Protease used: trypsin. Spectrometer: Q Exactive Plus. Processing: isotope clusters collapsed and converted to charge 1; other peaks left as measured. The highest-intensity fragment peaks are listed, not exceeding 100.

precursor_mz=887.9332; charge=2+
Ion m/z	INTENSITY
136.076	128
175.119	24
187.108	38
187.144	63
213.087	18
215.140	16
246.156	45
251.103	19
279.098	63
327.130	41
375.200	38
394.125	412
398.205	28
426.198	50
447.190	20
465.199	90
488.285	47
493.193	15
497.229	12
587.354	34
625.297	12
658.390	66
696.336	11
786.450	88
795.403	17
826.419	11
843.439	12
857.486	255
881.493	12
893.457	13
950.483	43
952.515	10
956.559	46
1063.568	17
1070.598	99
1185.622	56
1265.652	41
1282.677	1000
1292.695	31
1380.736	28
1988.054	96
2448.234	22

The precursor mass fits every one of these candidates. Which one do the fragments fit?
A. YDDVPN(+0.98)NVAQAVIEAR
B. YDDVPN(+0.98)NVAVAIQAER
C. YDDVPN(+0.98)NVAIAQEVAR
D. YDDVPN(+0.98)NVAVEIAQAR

Answer: A (YDDVPN(+0.98)NVAQAVIEAR). b and y ions matched in the spectrum: 15 for A, 11 for B, 11 for C and 11 for D.

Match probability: 0.95
Fragment annotation: [(1282.677, "y12"), (394.125, "b3"), (857.486, "y8"), (136.076, "Y immonium"), (1070.598, "y10"), (465.199, "a4"), (786.450, "y7"), (658.390, "y6"), (279.098, "b2"), (1185.622, "y11"), (426.198, "internal VPN(+0.98)N"), (488.285, "y4"), (956.559, "y9"), (246.156, "y2"), (327.130, "internal PN(+0.98)N"), (1265.652, "y12-NH3"), (375.200, "y3"), (587.354, "y5"), (175.119, "y1"), (251.103, "a2"), (213.087, "internal PN(+0.98)"), (493.193, "b4"), (625.297, "internal PN(+0.98)NVAQ")]